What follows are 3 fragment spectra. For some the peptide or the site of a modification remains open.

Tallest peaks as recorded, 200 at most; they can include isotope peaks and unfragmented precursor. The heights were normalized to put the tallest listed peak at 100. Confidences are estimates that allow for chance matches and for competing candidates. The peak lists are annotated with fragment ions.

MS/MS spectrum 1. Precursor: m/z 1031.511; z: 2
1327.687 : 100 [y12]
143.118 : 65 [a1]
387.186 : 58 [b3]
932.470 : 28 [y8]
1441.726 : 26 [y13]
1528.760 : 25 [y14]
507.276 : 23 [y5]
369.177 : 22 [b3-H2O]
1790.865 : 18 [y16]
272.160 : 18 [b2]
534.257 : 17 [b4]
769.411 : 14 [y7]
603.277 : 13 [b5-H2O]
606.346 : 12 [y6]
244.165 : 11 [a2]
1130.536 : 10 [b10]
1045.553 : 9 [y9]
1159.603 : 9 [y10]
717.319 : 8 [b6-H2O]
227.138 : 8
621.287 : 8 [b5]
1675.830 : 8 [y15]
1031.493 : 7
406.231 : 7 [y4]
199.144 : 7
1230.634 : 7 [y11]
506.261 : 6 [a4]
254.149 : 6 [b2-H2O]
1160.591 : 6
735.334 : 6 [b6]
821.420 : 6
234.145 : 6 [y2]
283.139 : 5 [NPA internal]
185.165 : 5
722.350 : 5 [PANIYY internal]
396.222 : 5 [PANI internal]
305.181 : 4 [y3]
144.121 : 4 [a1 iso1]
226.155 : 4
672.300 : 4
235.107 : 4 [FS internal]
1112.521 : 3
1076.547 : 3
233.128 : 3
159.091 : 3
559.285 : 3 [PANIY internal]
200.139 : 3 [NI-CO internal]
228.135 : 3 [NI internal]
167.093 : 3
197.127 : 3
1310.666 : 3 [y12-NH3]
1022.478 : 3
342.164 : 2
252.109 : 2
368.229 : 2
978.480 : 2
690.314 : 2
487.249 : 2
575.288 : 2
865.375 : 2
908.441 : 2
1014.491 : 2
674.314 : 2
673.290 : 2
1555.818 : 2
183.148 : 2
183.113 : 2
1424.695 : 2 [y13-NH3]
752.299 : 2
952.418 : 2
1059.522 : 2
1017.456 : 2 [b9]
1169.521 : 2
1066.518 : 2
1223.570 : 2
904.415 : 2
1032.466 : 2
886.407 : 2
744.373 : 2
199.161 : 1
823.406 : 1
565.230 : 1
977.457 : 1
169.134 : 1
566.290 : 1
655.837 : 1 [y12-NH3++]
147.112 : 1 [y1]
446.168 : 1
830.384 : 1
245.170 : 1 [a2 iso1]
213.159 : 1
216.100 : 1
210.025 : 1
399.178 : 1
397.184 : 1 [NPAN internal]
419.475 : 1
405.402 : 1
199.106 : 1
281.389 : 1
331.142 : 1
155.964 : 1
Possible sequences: {"[+57.0215]-ITDFSNPANIYYVTTASK": "medium, 70%", "none of these": "very low, 30%"}

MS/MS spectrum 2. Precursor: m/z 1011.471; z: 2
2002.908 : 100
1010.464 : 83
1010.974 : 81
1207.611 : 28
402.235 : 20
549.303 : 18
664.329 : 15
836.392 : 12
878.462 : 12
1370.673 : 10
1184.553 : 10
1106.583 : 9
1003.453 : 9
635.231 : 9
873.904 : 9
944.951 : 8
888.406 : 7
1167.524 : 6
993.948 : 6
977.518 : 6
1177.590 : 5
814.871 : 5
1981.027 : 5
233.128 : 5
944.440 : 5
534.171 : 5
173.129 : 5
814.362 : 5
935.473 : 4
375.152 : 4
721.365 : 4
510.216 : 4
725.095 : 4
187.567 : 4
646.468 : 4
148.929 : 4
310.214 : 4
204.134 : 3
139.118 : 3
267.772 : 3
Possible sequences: not identified

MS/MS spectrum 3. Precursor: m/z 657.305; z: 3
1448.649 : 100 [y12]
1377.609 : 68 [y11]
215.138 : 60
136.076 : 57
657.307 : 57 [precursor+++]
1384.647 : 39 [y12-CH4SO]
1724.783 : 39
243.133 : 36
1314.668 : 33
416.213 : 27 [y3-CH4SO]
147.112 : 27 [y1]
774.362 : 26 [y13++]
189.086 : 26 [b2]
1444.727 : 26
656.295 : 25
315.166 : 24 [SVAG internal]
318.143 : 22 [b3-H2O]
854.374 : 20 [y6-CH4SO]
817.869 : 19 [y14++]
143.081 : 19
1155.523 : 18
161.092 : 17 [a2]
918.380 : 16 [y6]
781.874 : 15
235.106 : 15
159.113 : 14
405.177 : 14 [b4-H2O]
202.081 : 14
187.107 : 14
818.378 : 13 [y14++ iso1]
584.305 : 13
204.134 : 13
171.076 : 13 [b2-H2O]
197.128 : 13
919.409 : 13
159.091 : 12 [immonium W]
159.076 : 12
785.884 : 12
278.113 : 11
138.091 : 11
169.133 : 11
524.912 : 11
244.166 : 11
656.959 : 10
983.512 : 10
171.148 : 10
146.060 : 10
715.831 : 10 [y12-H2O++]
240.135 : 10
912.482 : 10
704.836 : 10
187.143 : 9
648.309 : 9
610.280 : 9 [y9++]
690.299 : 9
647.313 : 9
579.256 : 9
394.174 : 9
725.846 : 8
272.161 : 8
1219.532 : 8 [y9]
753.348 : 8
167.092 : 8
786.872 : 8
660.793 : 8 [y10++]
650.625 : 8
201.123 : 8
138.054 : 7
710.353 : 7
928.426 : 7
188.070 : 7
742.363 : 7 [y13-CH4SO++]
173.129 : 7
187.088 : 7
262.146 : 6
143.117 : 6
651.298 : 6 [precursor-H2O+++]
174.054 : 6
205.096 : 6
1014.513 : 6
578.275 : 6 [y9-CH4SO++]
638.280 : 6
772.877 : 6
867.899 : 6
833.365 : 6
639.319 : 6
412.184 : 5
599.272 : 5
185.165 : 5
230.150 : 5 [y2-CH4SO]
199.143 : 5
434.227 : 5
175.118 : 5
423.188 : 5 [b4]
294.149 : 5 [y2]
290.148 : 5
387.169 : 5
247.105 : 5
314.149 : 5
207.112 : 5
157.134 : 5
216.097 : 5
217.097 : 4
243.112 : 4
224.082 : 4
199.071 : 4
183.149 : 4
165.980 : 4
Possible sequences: {"STFSVAGTSTLHDWE[+57.0215]M[+15.9949]K": "low, 50%", "STFSVAGTSTLH[+57.0215]DWEM[+15.9949]K": "very low, 10%", "STFSVAGTSTLHD[+57.0215]WEM[+15.9949]K": "very low, 10%", "none of these": "very low, 30%"}

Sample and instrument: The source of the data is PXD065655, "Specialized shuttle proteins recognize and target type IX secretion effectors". Sampled organism(s): Flavobacterium johnsoniae. The peptides result from digestion with trypsin. Tandem mass spectra were obtained on Q Exactive Plus. Fragment m/z values are singly charged equivalents where a charge could be assigned, and as recorded otherwise.